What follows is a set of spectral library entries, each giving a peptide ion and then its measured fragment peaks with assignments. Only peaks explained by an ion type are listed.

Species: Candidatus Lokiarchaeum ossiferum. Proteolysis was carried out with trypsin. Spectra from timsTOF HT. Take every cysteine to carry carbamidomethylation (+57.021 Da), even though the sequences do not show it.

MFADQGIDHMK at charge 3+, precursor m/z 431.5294
251.116 101 a2
405.701 132 y7-H2O 2+
406.188 149 y7-NH3 2+
415.213 541 y3
507.736 153 y9 2+
530.238 540 y4
581.275 87 y10 2+
643.328 249 y5
700.346 999 y6
810.391 193 y7-H2O
811.377 839 y7-NH3
828.397 250 y7
925.422 151 y8-H2O
926.390 73 y8-NH3
943.429 423 y8
996.466 80 y9-H2O
1014.463 170 y9
Certainty: almost certain, 99%

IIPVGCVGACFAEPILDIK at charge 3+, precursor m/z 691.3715
439.255 148 internal-PILD
488.306 256 y4
508.187 78 internal-CFAE
570.272 235 internal-PVGCVG
594.809 118 y10-NH3 2+
601.395 158 y5
603.314 125 y10 2+
640.350 187 b6
698.441 999 y6
796.433 57 b8
809.473 93 y7-H2O
827.489 642 y7
867.475 125 b9
898.527 337 y8
923.460 125 y17 2+
1045.584 201 y9
1205.619 65 y10
1333.693 98 y12
Certainty: almost certain, 99%

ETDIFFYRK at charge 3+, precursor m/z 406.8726
303.210 57 y2
307.176 89 y4 2+
346.119 67 b3
380.710 164 y5 2+
437.250 117 y6 2+
441.203 78 b4-H2O
449.242 102 y3-NH3
466.275 136 y3
494.764 254 y7 2+
596.323 74 y4-NH3
613.344 744 y4
760.408 999 y5
873.492 145 y6
988.532 44 y7
Certainty: almost certain, 99%

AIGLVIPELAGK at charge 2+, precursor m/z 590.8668
242.150 159 b3
327.239 177 a4
355.216 18 y7-H2O 2+
355.233 156 b4
364.225 32 y7 2+
383.267 34 internal-IGLV
388.257 38 y4
426.306 64 a5
439.252 38 internal-VIPE
453.273 53 internal-IPEL
454.299 111 b5
470.294 30 y9 2+
498.811 26 y10 2+
517.294 17 y5
567.385 17 b6
581.868 126 precursor-H2O 2+
596.344 17 y6-H2O
614.351 999 y6
727.436 679 y7
793.487 46 b8
826.503 716 y8
939.577 59 y9
996.612 827 y10
Certainty: almost certain, 99%

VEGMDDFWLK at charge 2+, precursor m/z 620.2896
201.123 34 a2
229.114 94 b2
429.257 33 y3-NH3
446.279 37 y3
561.753 44 y9-H2O 2+
593.344 166 y4
708.377 72 y5
823.403 193 y6
954.439 100 y7
1011.465 999 y8
1122.487 62 y9-H2O
1140.503 344 y9
Certainty: almost certain, 99%

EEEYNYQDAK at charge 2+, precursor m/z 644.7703
231.101 110 a2
333.178 107 y3
370.123 128 b3-H2O
461.238 224 y4
624.305 361 y5
738.343 999 y6
901.412 333 y7
1030.449 299 y8
Certainty: almost certain, 99%